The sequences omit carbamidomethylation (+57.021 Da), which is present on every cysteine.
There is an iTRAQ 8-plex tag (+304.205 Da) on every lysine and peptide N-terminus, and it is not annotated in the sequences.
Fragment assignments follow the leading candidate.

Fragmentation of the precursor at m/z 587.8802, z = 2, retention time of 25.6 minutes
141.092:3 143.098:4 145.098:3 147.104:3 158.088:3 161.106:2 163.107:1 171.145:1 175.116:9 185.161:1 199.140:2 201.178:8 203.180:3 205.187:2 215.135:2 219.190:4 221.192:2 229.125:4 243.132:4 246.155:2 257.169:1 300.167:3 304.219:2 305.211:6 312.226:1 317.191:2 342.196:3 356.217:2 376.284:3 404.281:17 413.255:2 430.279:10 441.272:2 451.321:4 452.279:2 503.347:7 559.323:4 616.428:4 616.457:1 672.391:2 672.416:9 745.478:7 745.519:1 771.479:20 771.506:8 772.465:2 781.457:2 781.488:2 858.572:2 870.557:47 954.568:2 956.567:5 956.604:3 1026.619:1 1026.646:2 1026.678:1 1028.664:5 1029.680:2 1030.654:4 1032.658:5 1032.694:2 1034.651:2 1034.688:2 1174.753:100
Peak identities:
175.116: y1 +R
246.155: y2 +A
317.191: y3 +A
430.279: y4 +L
559.323: y5 +E
672.416: y6 +L
771.479: y7 +V
404.281: b1 +V
503.347: b2 +V
616.428: b3 +L
745.478: b4 +E
858.572: b5 +L
229.125: y2-NH3
300.167: y3-NH3
413.255: y4-NH3
376.284: a1
1174.753: parent
356.217: internal LEL
305.211: whole tag
First choice: VVLELAAR (secure)
Modified residues: only the fixed ones
Chemical formula: C46[13C]7H95N14[15N]O14
Theoretical neutral mass: 1173.7388 Da
Bonds covered: 7 of 7
Observed mass: 1173.746 Da

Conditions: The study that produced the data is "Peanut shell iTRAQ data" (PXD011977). Organism: Arachis hypogaea. Recorded for this sample: run type: fraction series; material: shell; extract: high-pH reversed-phase peptide fraction; itraq channels: mixed treatment conditions. Protease: trypsin. Instrument for these spectra: TripleTOF 5600.